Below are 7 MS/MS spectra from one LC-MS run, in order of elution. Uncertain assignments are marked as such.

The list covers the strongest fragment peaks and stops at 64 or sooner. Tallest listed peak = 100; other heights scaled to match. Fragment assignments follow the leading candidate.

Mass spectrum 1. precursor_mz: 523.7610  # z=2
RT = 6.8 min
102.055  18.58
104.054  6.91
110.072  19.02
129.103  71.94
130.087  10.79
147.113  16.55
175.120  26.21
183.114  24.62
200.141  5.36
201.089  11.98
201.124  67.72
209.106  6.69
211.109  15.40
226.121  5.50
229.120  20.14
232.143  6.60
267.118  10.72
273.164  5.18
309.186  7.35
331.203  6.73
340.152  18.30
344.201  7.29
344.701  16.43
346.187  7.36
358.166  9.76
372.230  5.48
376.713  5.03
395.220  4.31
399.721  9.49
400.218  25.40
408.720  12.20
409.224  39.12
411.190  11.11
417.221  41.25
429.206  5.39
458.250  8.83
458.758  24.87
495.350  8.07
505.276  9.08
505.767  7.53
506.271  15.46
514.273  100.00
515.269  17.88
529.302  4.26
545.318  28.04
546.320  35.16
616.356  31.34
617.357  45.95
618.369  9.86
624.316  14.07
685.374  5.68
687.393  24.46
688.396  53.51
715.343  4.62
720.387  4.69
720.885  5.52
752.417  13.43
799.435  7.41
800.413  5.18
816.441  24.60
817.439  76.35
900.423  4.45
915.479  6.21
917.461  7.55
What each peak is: 147.11 is y1 +K; 372.23 is y4 +GPA; 624.32 is y6 +HD; 752.42 is y7 +K; 376.71 is y7++; 915.48 is y8 +Y; 458.25 is y8++; 900.42 is b8; 129.10 is y1-H2O; 130.09 is y1-NH3; 200.14 is y2-H2O; 201.12 is y2-NH3; 267.12 is a2; 395.22 is a3; 104.05 is immonium M; 110.07 is immonium H
Call: MYKHDGPAK, 0.90
Mods: none; Precursor error: +5.7 ppm; Protein's organism: Methanococcus maripaludis

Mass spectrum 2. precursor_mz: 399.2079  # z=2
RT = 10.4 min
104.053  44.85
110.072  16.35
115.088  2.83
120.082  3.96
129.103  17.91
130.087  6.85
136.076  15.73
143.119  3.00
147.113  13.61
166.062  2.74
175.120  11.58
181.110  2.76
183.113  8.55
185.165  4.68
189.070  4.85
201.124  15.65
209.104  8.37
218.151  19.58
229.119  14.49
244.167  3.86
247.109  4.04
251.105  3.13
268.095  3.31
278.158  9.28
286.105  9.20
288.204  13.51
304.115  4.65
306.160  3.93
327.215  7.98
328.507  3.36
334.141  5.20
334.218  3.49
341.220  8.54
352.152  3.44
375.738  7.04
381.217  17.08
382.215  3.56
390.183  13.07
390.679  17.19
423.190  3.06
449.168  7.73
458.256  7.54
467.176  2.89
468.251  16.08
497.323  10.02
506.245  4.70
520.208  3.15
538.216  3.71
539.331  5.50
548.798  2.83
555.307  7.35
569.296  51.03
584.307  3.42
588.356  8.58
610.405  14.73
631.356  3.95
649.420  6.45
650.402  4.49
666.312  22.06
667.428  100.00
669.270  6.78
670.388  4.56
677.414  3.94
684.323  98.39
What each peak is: 147.11 is y1 +K; 218.15 is y2 +A; 381.22 is y3 +Y; 468.25 is y4 +S; 569.30 is y5 +T; 684.32 is y6 +D; 229.12 is b2 +ID; 129.10 is y1-H2O; 130.09 is y1-NH3; 666.31 is y6-H2O; 201.12 is a2; 286.11 is internal DTS-H2O; 304.12 is internal DTS; 334.14 is internal TSY-H2O; 352.15 is internal TSY; 423.19 is internal TSYA; 467.18 is internal DTSY; 136.08 is immonium Y
Call: IDTSYAK, 0.99
Mods: none; Precursor error: +5.7 ppm; Protein's organism: Methanococcus maripaludis
Likely co-fragmented peptide: MGIRPPK/2 at m/z 399.74, with 189.07 is b2; 244.17 is y2; 341.22 is y3; 458.26 is b4; 497.32 is y4; 555.31 is b5; 610.41 is y5; 667.43 is y6

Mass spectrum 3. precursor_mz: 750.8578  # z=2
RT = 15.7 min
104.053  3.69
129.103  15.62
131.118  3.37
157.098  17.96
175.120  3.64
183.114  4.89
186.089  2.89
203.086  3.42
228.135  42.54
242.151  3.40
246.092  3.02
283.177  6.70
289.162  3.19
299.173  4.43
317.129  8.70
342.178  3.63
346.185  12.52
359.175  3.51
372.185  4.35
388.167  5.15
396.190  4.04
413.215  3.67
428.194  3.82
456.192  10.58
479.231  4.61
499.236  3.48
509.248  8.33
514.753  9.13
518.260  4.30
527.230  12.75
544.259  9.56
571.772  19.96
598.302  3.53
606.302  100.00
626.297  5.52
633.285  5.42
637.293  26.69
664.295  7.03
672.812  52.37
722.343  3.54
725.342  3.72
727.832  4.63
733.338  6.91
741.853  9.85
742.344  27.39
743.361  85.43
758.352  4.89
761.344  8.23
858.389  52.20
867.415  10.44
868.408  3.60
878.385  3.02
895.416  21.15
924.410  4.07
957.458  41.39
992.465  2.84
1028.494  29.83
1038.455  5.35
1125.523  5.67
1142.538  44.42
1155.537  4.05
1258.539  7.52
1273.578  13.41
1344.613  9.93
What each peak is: 175.12 is y1 +R; 289.16 is y3 +GG; 346.19 is y4 +G; 509.25 is y5 +Y; 606.30 is y6 +P; 743.36 is y7 +H; 372.19 is y7++; 858.39 is y8 +D; 957.46 is y9 +V; 479.23 is y9++; 1028.49 is y10 +A; 514.75 is y10++; 1142.54 is y11 +N; 571.77 is y11++; 1273.58 is y12 +M; 637.29 is y12++; 1344.61 is y13 +A; 672.81 is y13++; 722.34 is y14++ +V; 157.10 is b2 +GV; 228.14 is b3 +A; 359.18 is b4 +M; 544.26 is b6 +NA; 758.35 is b8 +VD; 895.42 is b9 +H; 992.47 is b10 +P; 1155.54 is b11 +Y; 664.30 is y13-NH3++; 456.19 is b5-NH3; 527.23 is b6-NH3; 626.30 is b7-NH3; 878.39 is b9-NH3; 129.10 is a2; 867.42 is a9; 741.85 is p-H2O++; 742.34 is p-NH3++; 186.09 is internal NA; 203.09 is internal AM; 246.09 is internal MN; 317.13 is internal AMN; 388.17 is internal AMNA; 104.05 is immonium M
Call: GVAMNAVDHPYGGGR, 0.99
Mods: none; Precursor error: +4.7 ppm; Protein's organism: Methanococcus maripaludis

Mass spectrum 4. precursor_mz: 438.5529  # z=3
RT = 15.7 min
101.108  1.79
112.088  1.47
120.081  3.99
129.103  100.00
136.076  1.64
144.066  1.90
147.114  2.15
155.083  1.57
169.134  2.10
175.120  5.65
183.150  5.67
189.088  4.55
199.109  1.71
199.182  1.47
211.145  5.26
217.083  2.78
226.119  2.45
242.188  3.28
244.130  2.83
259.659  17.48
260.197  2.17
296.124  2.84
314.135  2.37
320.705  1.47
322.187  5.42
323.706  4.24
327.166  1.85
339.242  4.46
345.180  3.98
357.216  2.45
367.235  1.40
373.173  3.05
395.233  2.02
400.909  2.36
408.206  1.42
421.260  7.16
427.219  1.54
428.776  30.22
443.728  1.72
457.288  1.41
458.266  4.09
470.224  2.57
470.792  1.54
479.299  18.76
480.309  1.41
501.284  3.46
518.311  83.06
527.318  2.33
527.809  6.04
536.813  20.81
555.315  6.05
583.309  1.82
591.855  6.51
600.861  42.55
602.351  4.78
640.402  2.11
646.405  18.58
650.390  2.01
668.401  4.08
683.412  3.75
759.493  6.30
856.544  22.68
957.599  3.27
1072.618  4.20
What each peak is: 147.11 is y1 +K; 345.18 is y6++; 129.10 is y1-H2O; 101.11 is immonium K; 120.08 is immonium F; 136.08 is immonium Y
Call: YKDAFQVEEGK, 0.60
Likely co-fragmented peptide: IKDTPIKPVFR/3 at m/z 438.61, with 175.12 is y1; 242.19 is b2; 322.19 is y2; 357.22 is b3; 518.31 is y4; 555.32 is b5; 646.41 is y5; 668.40 is b6; 759.49 is y6; 856.54 is y7; 1072.62 is y9

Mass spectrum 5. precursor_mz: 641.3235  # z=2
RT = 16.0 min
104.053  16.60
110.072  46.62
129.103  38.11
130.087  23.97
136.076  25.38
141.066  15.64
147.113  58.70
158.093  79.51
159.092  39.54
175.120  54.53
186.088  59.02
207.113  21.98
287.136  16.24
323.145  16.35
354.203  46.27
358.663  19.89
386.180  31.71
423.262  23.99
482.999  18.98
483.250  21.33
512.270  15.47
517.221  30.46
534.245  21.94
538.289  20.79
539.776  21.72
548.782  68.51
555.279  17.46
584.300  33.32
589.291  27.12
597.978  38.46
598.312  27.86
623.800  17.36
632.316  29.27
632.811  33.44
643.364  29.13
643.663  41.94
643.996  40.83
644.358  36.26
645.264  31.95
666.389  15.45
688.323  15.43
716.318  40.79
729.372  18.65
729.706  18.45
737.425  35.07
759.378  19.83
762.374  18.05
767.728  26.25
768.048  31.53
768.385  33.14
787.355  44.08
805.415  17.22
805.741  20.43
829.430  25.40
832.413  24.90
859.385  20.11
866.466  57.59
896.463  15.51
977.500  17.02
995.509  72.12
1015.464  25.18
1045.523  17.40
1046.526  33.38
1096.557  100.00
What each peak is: 147.11 is y1 +K; 423.26 is y3 +YL; 538.29 is y4 +D; 666.39 is y5 +K; 737.43 is y6 +A; 866.47 is y7 +E; 995.51 is y8 +E; 1096.56 is y9 +T; 548.78 is y9++; 584.30 is y10++ +A; 186.09 is b2 +NA; 287.14 is b3 +T; 859.39 is b8; 129.10 is y1-H2O; 130.09 is y1-NH3; 977.50 is y8-H2O; 539.78 is y9-H2O++; 158.09 is a2; 632.32 is p-H2O++; 632.81 is p-NH3++; 136.08 is immonium Y
Call: NATEEAKDYLK, 0.99
Mods: none; Precursor error: +5.9 ppm; Protein's organism: Methanococcus maripaludis
Likely co-fragmented peptide: RDNMQAAIDAWHKEHQGRPHDAAAYRR/5 at m/z 640.92, with 175.12 is y1; 386.18 is b3; 517.22 is b4; 716.32 is b6; 787.36 is b7; 1015.46 is b9

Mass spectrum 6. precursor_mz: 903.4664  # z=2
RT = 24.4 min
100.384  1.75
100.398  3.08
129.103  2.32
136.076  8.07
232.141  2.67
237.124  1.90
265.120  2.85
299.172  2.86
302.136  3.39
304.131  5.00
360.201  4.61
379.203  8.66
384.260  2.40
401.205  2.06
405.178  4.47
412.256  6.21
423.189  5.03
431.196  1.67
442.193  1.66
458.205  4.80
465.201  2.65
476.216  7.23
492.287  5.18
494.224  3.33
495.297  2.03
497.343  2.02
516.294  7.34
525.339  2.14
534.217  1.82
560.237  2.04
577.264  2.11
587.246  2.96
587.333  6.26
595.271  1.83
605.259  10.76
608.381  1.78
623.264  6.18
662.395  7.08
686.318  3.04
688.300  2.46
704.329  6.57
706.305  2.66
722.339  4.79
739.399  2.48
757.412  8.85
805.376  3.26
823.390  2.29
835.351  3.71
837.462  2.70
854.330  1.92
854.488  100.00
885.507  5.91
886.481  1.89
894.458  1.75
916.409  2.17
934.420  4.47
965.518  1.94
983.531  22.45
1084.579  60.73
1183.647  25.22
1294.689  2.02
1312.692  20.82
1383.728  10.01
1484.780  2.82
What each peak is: 232.14 is y2 +GR; 360.20 is y3 +Q; 516.29 is y5 +GV; 587.33 is y6 +A; 854.49 is y9 +PGL; 983.53 is y10 +E; 1084.58 is y11 +T; 1183.65 is y12 +V; 1312.69 is y13 +E; 1383.73 is y14 +A; 1484.78 is y15 +T; 423.19 is b4; 494.22 is b5 +A; 623.26 is b6 +E; 722.34 is b7 +V; 823.39 is b8 +T; 837.46 is y9-NH3; 965.52 is y10-H2O; 1294.69 is y13-H2O; 304.13 is b3-H2O; 405.18 is b4-H2O; 476.22 is b5-H2O; 605.26 is b6-H2O; 704.33 is b7-H2O; 805.38 is b8-H2O; 934.42 is b9-H2O; 595.27 is a6; 894.46 is p-H2O++; 237.12 is internal TY-CO; 265.12 is internal TY; 299.17 is internal GLAG; 302.14 is internal TAE; 401.21 is internal TAEV; 465.20 is internal YTAE; 495.30 is internal PGLAGV; 136.08 is immonium Y
Call: GTYTAEVTEPGLAGVQGR, 0.99
Mods: none; Precursor error: +12.6 ppm; Protein's organism: Nitratidesulfovibrio vulgaris

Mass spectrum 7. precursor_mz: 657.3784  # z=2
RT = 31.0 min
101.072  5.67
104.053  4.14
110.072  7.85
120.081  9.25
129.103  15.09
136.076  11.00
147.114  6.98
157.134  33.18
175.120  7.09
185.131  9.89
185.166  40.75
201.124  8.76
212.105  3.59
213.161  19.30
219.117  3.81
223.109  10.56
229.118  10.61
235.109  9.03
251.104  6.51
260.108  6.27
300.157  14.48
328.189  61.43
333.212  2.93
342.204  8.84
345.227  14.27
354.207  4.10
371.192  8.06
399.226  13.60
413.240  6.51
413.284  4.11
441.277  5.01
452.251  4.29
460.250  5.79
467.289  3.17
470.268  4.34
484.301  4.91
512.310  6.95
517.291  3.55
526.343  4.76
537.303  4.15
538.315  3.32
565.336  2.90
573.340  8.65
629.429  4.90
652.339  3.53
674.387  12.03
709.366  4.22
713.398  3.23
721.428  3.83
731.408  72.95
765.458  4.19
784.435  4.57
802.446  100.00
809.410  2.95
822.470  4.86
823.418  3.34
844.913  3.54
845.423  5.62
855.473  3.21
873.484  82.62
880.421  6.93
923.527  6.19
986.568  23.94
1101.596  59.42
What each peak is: 175.12 is y1 +R; 345.23 is y3 +VA; 460.25 is y4 +D; 573.34 is y5 +L; 674.39 is y6 +T; 731.41 is y7 +G; 802.45 is y8 +A; 873.48 is y9 +A; 986.57 is y10 +L; 1101.60 is y11 +D; 213.16 is b2 +VL; 328.19 is b3 +D; 441.28 is b4 +L; 512.31 is b5 +A; 713.40 is y7-H2O; 784.44 is y8-H2O; 855.47 is y9-H2O; 565.34 is b6-H2O; 185.17 is a2; 157.13 is internal LA-CO; 185.13 is internal LA; 201.12 is internal LD-CO; 229.12 is internal LD; 300.16 is internal DLA; 342.20 is internal LDL; 371.19 is internal DLAA; 399.23 is internal LDVA; 413.24 is internal LDLA
Call: VLDLAAGTLDVAR, 0.99
Mods: none; Precursor error: +5.5 ppm; Protein's organism: Nitratidesulfovibrio vulgaris

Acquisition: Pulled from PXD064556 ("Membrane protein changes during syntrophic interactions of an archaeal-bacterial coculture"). Species listed for the study: Nitratidesulfovibrio vulgaris str. Hildenborough and Methanococcus maripaludis S2. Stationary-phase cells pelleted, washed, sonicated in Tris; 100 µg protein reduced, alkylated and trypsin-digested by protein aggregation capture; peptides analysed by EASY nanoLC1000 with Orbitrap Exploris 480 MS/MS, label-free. Sample conditions: material: whole cells; medium: CCMA medium, anaerobic, 37 °C; time: stationary phase. Protease for the digest: trypsin. Instrument used: Orbitrap Exploris 480. Fragmentation used: HCD.